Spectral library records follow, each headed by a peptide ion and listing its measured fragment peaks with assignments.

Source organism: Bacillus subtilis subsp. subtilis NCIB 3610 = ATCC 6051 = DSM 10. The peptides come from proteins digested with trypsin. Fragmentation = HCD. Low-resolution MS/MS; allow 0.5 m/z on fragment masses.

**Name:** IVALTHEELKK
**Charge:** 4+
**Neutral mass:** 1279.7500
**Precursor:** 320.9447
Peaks
201.07 | 13
204.04 | 9
206.11 | 56
211.06 | 14
213.16 | 24 b2
215.14 | 14
221.11 | 14
222.08 | 29
231.21 | 8
234.01 | 12
236.04 | 9
239.09 | 100
240.10 | 25
241.14 | 11
242.22 | 29
243.13 | 15
244.08 | 12
249.06 | 16
250.07 | 9
257.15 | 18
258.16 | 14
259.10 | 27
260.15 | 22
261.29 | 10
267.17 | 71
268.15 | 29
275.21 | 42 y2
276.22 | 14
288.29 | 8
293.14 | 13
303.09 | 17
304.07 | 12
306.61 | 8
308.16 | 9
312.50 | 12
317.18 | 12
334.06 | 11
350.11 | 8
352.13 | 12
354.17 | 9
362.15 | 14
363.10 | 30
368.18 | 34
369.09 | 8
371.14 | 13
372.10 | 14
375.00 | 9
378.01 | 41
380.18 | 21
381.08 | 26
383.35 | 29
388.19 | 27 y3
392.48 | 98 y6^2+
395.17 | 11
396.16 | 38
397.18 | 9
423.21 | 11
424.12 | 14
425.33 | 12
433.87 | 28
438.43 | 9
442.91 | 94 y7^2+
479.06 | 11
481.06 | 23
482.14 | 14
490.43 | 14
494.29 | 10
497.11 | 44
498.05 | 12
499.30 | 35 y8^2+
500.13 | 16
507.16 | 11
509.16 | 33
513.19 | 12
517.22 | 22 y4
518.08 | 12
525.92 | 16
534.66 | 27
535.41 | 25
541.24 | 15
552.18 | 16
582.25 | 10
592.11 | 12
610.22 | 50
611.36 | 15
628.31 | 10
629.31 | 10
637.25 | 18
638.24 | 11
646.28 | 57 y5
647.27 | 16 y5 isotope
655.19 | 9
663.20 | 11
681.20 | 35
723.29 | 8
738.31 | 11
783.32 | 41 y6
784.28 | 19 y6 isotope
884.38 | 25 y7
885.40 | 18 y7 isotope
Estimated confidence: 99%

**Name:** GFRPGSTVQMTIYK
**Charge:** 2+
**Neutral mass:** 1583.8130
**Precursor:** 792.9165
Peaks
205.09 | 6 b2
215.03 | 12
218.18 | 4
227.17 | 10
228.09 | 8
233.10 | 4
242.14 | 8
244.06 | 5
247.13 | 5
260.10 | 7
292.04 | 15 y2-H2O
293.11 | 7
310.16 | 100 y2
311.16 | 20
314.20 | 6
325.09 | 8
329.13 | 9
333.19 | 5 a3
340.02 | 6
343.21 | 14 b3-H2O
344.04 | 10
361.11 | 25 b3
362.08 | 10
387.57 | 7
402.01 | 14
406.22 | 4 y3-NH3
410.21 | 6
411.13 | 7
423.22 | 16 y3
424.10 | 9
429.15 | 4
452.14 | 5
455.04 | 4
456.93 | 7
466.09 | 33 b9^2+
485.11 | 6
492.14 | 8
493.86 | 6
502.06 | 5
516.37 | 5
522.44 | 10
524.11 | 15 y4
525.10 | 4 y4 isotope
531.40 | 10 b10^2+
532.26 | 7
544.12 | 5
547.93 | 5
548.90 | 5
559.81 | 5
563.72 | 5
570.20 | 7
572.99 | 25
573.96 | 4
582.19 | 32 b11^2+
602.28 | 4 b6
607.30 | 5
615.90 | 6
621.15 | 5
655.38 | 5 y5
659.19 | 4
678.01 | 5
686.37 | 4 b7-NH3
703.20 | 10 b7
704.09 | 10
728.83 | 6
730.15 | 5
741.25 | 4
773.63 | 4
774.45 | 9
775.37 | 19
776.18 | 13
783.36 | 6 y6
784.29 | 11
785.21 | 8
802.41 | 20 b8
803.31 | 30
804.28 | 5
902.46 | 5
903.34 | 8
916.30 | 5
929.75 | 4
930.50 | 23 b9
931.41 | 28
932.40 | 6
975.51 | 4
1033.48 | 7
1034.37 | 12
1035.40 | 4
1062.50 | 15
1104.50 | 12
1118.47 | 8
1119.36 | 9
1120.38 | 4
1134.47 | 10
1135.61 | 16
1144.44 | 16 b11-H2O
1145.57 | 24 b11-NH3
1146.50 | 9 b11-NH3 isotope
1162.47 | 15 b11
1163.75 | 37
Estimated confidence: 99%

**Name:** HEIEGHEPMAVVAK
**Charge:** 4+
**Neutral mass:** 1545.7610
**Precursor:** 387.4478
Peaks
201.01 | 16
209.07 | 6
213.08 | 12
215.14 | 7
218.22 | 62 y2
219.14 | 13
221.16 | 10
224.96 | 8
225.82 | 6
227.04 | 9
229.11 | 16
239.09 | 7 a2
240.00 | 8
241.05 | 21
242.19 | 6
244.04 | 11
245.12 | 7
246.11 | 12
249.16 | 10
252.08 | 6
258.12 | 7
259.08 | 6
262.27 | 6
267.09 | 19 b2
268.10 | 7
270.15 | 10
272.18 | 9
286.05 | 6
288.18 | 10
298.11 | 7
300.17 | 15
313.21 | 6
316.12 | 10
317.22 | 36 y3
318.17 | 7
327.94 | 6
330.06 | 9
338.42 | 21
341.09 | 6
342.05 | 9
343.18 | 6
352.29 | 34 a3 or b6^2+
357.24 | 6
357.98 | 9
359.11 | 13
369.24 | 25
370.18 | 12
378.15 | 13
379.02 | 15
381.87 | 8
385.19 | 17
402.74 | 7
403.36 | 6
416.48 | 42 y4 or b7^2+
417.24 | 24
442.11 | 14
443.23 | 21
444.21 | 7
460.02 | 6
465.28 | 100 b8^2+
466.45 | 6
486.10 | 8
487.20 | 18 y5
492.98 | 9
510.12 | 8
511.22 | 7
516.53 | 9
517.31 | 6
518.20 | 6
526.17 | 10
527.28 | 13
528.28 | 23
529.34 | 6
530.61 | 22
531.44 | 9
538.17 | 6
550.12 | 6
555.22 | 16
556.27 | 44
557.26 | 14
566.22 | 21 b5 or b10^2+
574.23 | 10
589.17 | 20
590.24 | 9
598.28 | 8
599.25 | 27
600.28 | 11
626.27 | 8
627.23 | 67
628.26 | 15
644.21 | 7
645.28 | 10
660.26 | 9
661.17 | 8
663.14 | 9
675.13 | 6
703.16 | 9 b6
792.29 | 8
832.32 | 13 b7
833.33 | 7 b7 isotope
Estimated confidence: 99%

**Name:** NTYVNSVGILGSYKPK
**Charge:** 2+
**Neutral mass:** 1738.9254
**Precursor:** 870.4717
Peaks
202.03 | 7
211.06 | 6
214.11 | 7
216.18 | 71 b2
226.16 | 19 y2-H2O
235.25 | 24
237.14 | 9
242.09 | 12
244.15 | 67 y2
247.02 | 6
258.15 | 7
263.23 | 16
265.16 | 10
283.20 | 13
284.25 | 6
292.12 | 22
300.18 | 6
301.16 | 13
302.01 | 6
315.17 | 7
317.19 | 8
333.14 | 9
334.15 | 10
335.22 | 13
341.10 | 6
343.25 | 8
351.17 | 17 a3
353.19 | 6
354.24 | 7 y3-H2O
355.15 | 7
361.12 | 60 b3-H2O
362.09 | 18
364.09 | 6
372.22 | 33 y3
375.15 | 7
377.13 | 10
379.14 | 90 b3
380.12 | 9 b3 isotope
382.11 | 9
393.16 | 10
400.19 | 7
403.21 | 11
410.23 | 7
416.32 | 15
421.18 | 9
425.07 | 6
428.11 | 7
433.13 | 9
436.20 | 9
443.24 | 9
446.20 | 8
450.24 | 6 a4
460.11 | 8 b4-H2O
464.18 | 8
471.17 | 9
478.18 | 29 b4
482.10 | 7
516.10 | 7
529.05 | 7
531.20 | 7
535.23 | 15 y4
542.28 | 6
545.18 | 13
547.05 | 6
549.33 | 18
563.19 | 8
573.18 | 10
575.04 | 7
591.19 | 8
592.21 | 10 b5
613.35 | 6
622.20 | 12 y5
625.92 | 8
632.17 | 8
644.25 | 8
646.17 | 8
661.36 | 8
662.22 | 13 b6-NH3
679.29 | 52 b6 or y6
680.21 | 9
681.13 | 6
700.20 | 10
719.16 | 6
720.03 | 6
743.07 | 6
754.58 | 8
762.93 | 9 y14^2+
792.33 | 44 y7
793.42 | 10 y7 isotope
813.72 | 14
818.32 | 9 b8-NH3
862.04 | 6
905.37 | 10 y8
962.57 | 100 y9
963.66 | 22 y9 isotope
1014.31 | 6
1061.54 | 28 b10 or y10
1062.59 | 10
1148.58 | 28 y11
1149.62 | 14 y11 isotope
Estimated confidence: 99%

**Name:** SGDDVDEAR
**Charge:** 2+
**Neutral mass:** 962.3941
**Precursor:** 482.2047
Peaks
201.14 | 30
203.01 | 3
205.13 | 3
212.91 | 2
215.08 | 4
227.02 | 4
229.18 | 3
230.99 | 5
234.01 | 4
235.13 | 3
236.21 | 3
240.08 | 3
241.06 | 2
242.11 | 5 b3-H2O
243.08 | 4
245.15 | 3
246.18 | 17 y2
247.51 | 4
248.36 | 4
258.12 | 7
260.08 | 18 b3
261.89 | 2
276.17 | 4
277.47 | 2
284.05 | 3
285.08 | 2
288.19 | 5
294.13 | 3
298.13 | 2
302.19 | 3
303.28 | 26
304.11 | 3
311.06 | 3
312.10 | 5
314.06 | 3
317.52 | 5
330.06 | 8
336.23 | 3
342.10 | 2
353.09 | 3
357.17 | 6
358.22 | 3
359.15 | 3
367.31 | 3
369.14 | 4
373.18 | 25
373.95 | 3
375.15 | 29 y3
376.17 | 6 y3 isotope
382.30 | 25
387.12 | 4
391.95 | 3
396.97 | 3
404.21 | 4
409.23 | 5
420.99 | 3
428.12 | 8
429.43 | 6
432.22 | 6
433.13 | 3
434.03 | 3
437.92 | 3
438.73 | 19 y8^2+
439.40 | 3
440.54 | 5
446.16 | 7
447.11 | 2
450.42 | 5
452.62 | 3
456.10 | 11 b5-H2O
461.95 | 2
464.08 | 14
465.20 | 13
471.14 | 10
473.45 | 18 precursor-H2O^2+
490.23 | 48 y4
491.33 | 9 y4 isotope
505.51 | 5
515.19 | 2
519.22 | 28
520.25 | 5
589.20 | 24 b6 or y5
590.34 | 6
616.33 | 3
633.55 | 3
634.25 | 47
635.16 | 10
662.24 | 4
704.28 | 27 y6
705.34 | 4 y6 isotope
745.25 | 11
746.23 | 4
763.22 | 100
764.27 | 28
773.32 | 3
819.22 | 20 y7
820.29 | 5 y7 isotope
858.17 | 3
876.30 | 10 y8
877.22 | 3 y8 isotope
Estimated confidence: 99%